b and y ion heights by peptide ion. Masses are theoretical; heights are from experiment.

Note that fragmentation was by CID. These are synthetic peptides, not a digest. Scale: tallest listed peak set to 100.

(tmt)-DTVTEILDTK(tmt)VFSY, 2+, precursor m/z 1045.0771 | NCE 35
345.197 10 b1
446.245 12 b2
544.795 1 y7²⁺
545.313 19 b3
646.361 13 b4
775.404 58 b5
787.956 72 b10²⁺
822.458 1 y12²⁺
837.490 100 b11²⁺
872.508 13 y5
888.488 50 b6
911.024 100 b12²⁺
954.540 34 b13²⁺
973.556 88 y6
1001.572 26 b7
1088.583 31 y7
1116.599 90 b8
1201.667 38 y8
1217.646 7 b9
1314.751 27 y9
1443.793 14 y10
1544.841 30 y11
1574.904 2 b10
1643.909 8 y12
1673.973 1 b11
1744.957 14 y13

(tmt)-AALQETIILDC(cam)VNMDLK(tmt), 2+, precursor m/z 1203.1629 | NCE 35
372.244 16 b2
376.276 25 y1
485.328 24 b3
489.360 81 y2
604.387 18 y3
613.387 31 b4
725.386 12 y10²⁺
735.427 15 y4
742.430 55 b5
781.928 8 y11²⁺
832.452 7 y12²⁺
843.477 54 b6
849.470 28 y5
896.973 3 y13²⁺
948.539 14 y6
956.561 73 b7
961.002 6 y14²⁺
1017.544 4 y15²⁺
1053.063 5 y16²⁺
1069.646 87 b8
1108.569 100 y7
1182.729 43 b9
1223.596 46 y8
1297.756 52 b10
1336.680 46 y9
1449.764 42 y10
1457.787 7 b11
1556.856 2 b12
1562.848 8 y11
1663.896 8 y12
1670.898 8 b13
1792.939 9 y13
1801.939 4 b14
1916.966 9 b15
1920.997 3 y14

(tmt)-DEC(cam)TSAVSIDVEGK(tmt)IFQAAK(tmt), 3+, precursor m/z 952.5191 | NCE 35
345.197 18 b1
376.276 30 y1
447.313 19 y2
474.240 25 b2
518.350 22 y3
632.413 8 y7²⁺
634.270 10 b3
646.409 19 y4
660.924 90 y8²⁺
725.445 13 y9²⁺
735.318 12 b4
774.979 100 y10²⁺
793.477 56 y5
822.350 19 b5
832.493 18 y11²⁺
889.035 18 y12²⁺
893.387 39 b6
906.561 32 y6
932.551 43 y13²⁺
975.498 47 b14²⁺
982.085 16 y14²⁺
992.456 53 b7
1017.604 18 y15²⁺
1032.040 40 b15²⁺
1061.120 38 y16²⁺
1079.488 16 b8
1105.574 23 b16²⁺
1111.643 10 y17²⁺
1169.604 45 b17²⁺
1191.659 36 y18²⁺
1192.572 14 b9
1205.122 39 b18²⁺
1240.641 40 b19²⁺
1256.180 17 y19²⁺
1263.819 4 y7
1307.599 71 b10
1320.840 17 y8
1406.667 10 b11
1449.883 8 y9
1535.710 17 b12
1548.951 5 y10
1592.731 3 b13
1663.978 6 y11
1777.062 1 y12
1864.094 4 y13

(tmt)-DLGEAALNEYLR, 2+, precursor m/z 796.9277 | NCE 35
288.203 2 y2
345.197 90 b1
451.266 52 y3
458.281 35 b2
475.259 2 y8²⁺
515.303 27 b3
580.309 13 y4
644.345 100 b4
694.352 24 y5
715.382 54 b5
786.419 51 b6
807.436 22 y6
878.473 34 y7
899.504 51 b7
949.510 92 y8
1013.547 27 b8
1078.553 17 y9
1135.574 78 y10
1142.589 70 b9
1248.658 75 y11
1305.652 24 b10
1418.736 30 b11

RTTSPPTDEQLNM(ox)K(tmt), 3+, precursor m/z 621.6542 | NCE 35
258.156 6 b2
262.159 6 y2²⁺
319.181 26 y3²⁺
359.204 9 b3
375.723 26 y4²⁺
376.276 79 y1
428.712 12 b8²⁺
439.752 18 y5²⁺
446.236 68 b4
493.233 24 b9²⁺
504.273 21 y6²⁺
523.311 56 y2
543.289 12 b5
557.262 76 b10²⁺
561.787 12 y7²⁺
612.311 47 y8²⁺
613.804 76 b11²⁺
637.354 100 y3
640.341 6 b6
660.837 12 y9²⁺
670.826 56 b12²⁺
709.363 100 y10²⁺
741.389 18 b7
744.343 32 b13²⁺
750.438 29 y4
752.879 9 y11²⁺
803.403 3 y12²⁺
853.927 21 y13²⁺
856.416 12 b8
878.497 6 y5
985.458 15 b9
1113.517 21 b10
1226.601 12 b11

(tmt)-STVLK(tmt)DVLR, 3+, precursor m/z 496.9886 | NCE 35
175.119 9 y1
317.202 1 b1
387.271 45 y3
418.250 2 b2
486.824 4 y6²⁺
502.298 1 y4
517.318 3 b3
536.358 1 y7²⁺
551.847 100 b6²⁺
586.882 3 y8²⁺
601.381 26 b7²⁺
630.402 10 b4
657.924 44 b8²⁺

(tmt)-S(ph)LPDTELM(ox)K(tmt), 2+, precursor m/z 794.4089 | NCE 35
376.276 12 y1
383.223 3 y4²⁺
397.169 20 b1
510.253 8 b2
523.311 7 y2
539.786 4 y7²⁺
607.305 1 b3
636.395 17 y3
722.332 59 b4
765.438 10 y4
866.485 51 y5
952.423 6 b6
981.512 4 y6
1065.507 8 b7
1078.565 100 y7
1191.649 33 y8
1212.542 5 b8

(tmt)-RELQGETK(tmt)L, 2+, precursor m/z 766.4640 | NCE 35
386.271 35 b1
471.764 3 b6²⁺
489.360 23 y2
515.314 19 b2
522.288 1 b7²⁺
573.832 3 y8²⁺
590.407 100 y3
628.398 15 b3
700.917 80 b8²⁺
719.450 11 y4
756.457 12 b4
776.472 36 y5
813.478 11 b5
904.530 20 y6
942.521 88 b6
1017.614 47 y7
1043.568 12 b7
1146.657 54 y8

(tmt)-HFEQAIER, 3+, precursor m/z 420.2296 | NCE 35
175.119 14 y1
184.118 1 b1²⁺
209.126 1 y3²⁺
244.645 1 y4²⁺
257.652 9 b2²⁺
304.162 14 y2
308.674 23 y5²⁺
322.174 60 b3²⁺
367.229 40 b1
373.196 2 y6²⁺
386.203 100 b4²⁺
417.246 1 y3
446.730 5 y7²⁺
478.264 2 b6²⁺
488.283 46 y4
514.298 12 b2
542.785 4 b7²⁺
616.341 42 y5
643.340 17 b3
745.384 4 y6
771.399 2 b4
842.436 1 b5

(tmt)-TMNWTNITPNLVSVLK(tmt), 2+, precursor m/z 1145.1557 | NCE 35
331.218 1 b1
376.276 17 y1
462.258 5 b2
489.360 24 y2
576.301 20 b3
588.428 10 y3
675.460 38 y4
762.381 19 b4
774.529 13 y5
863.428 18 b5
887.613 8 y6
977.471 48 b6
1001.656 5 y7
1090.555 65 b7
1098.708 100 y8
1191.603 72 b8
1199.756 65 y9
1312.840 11 y10
1402.699 5 b10
1426.883 20 y11
1515.783 6 b11
1527.931 19 y12
1614.851 16 b12
1701.883 4 b13
1714.010 5 y13
1800.952 6 b14
1828.053 5 y14
1914.036 10 b15
1959.094 4 y15

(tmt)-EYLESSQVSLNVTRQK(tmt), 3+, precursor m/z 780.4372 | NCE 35
330.721 3 y3²⁺
359.213 24 b1
376.276 24 y1
430.779 6 y5²⁺
487.801 9 y6²⁺
504.334 18 y2
522.276 27 b2
544.343 6 y7²⁺
587.859 18 y8²⁺
635.360 39 b3
637.393 9 y9²⁺
660.435 6 y3
701.422 9 y10²⁺
744.938 55 y11²⁺
761.483 21 y4
764.403 64 b4
788.454 27 y12²⁺
851.435 18 b5
852.976 36 y13²⁺
860.552 9 y5
909.518 45 y14²⁺
918.489 12 b14²⁺
938.467 9 b6
974.594 15 y6
982.518 24 b15²⁺
991.049 100 y15²⁺
1066.525 21 b7
1087.678 6 y7
1165.594 15 b8
1174.711 21 y8
1252.626 6 b9
1273.779 6 y9
1401.838 9 y10
1479.753 3 b11